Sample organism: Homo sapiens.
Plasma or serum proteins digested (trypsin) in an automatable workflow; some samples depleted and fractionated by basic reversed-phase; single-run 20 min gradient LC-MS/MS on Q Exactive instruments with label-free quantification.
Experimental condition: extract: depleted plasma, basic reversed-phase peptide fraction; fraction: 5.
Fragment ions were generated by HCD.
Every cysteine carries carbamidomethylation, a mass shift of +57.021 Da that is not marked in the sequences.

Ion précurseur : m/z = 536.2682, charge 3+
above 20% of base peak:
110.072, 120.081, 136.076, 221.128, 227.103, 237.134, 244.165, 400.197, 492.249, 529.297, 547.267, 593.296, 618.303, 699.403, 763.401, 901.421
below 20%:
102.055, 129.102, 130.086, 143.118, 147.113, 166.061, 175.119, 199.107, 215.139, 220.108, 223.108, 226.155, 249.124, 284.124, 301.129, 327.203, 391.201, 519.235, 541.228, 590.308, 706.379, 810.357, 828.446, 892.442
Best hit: VHYFAPEGLTTM[Oxidation]PK
Posterior probability: 99%
Bond coverage: 12 of 13
Measured neutral mass: 1605.783 Da
Order not fixed by the main ion series: V1-H2
Fragment matches: b5 618.30 | y5 593.30 | b2 237.13 | y2 244.17 | b3 400.20 | immonium Y 136.08 | y7 763.40 | y5-CH4SO 529.30 | b4 547.27 | y4 492.25 | y7-CH4SO 699.40 | internal PE 227.10 | immonium H 110.07 | b8 901.42 | immonium F 120.08 | immonium E 102.06 | a5 590.31 | internal PEG 284.12 | internal PE-CO 199.11 | y1 147.11 | y1-H2O 129.10 | y3 391.20 | internal HYFA 519.24 | internal LT 215.14 | y8 892.44 | y3-CH4SO 327.20 | y1-NH3 130.09 | y2-H2O 226.16 | y6 706.38 | internal HY 301.13 | y8-CH4SO 828.45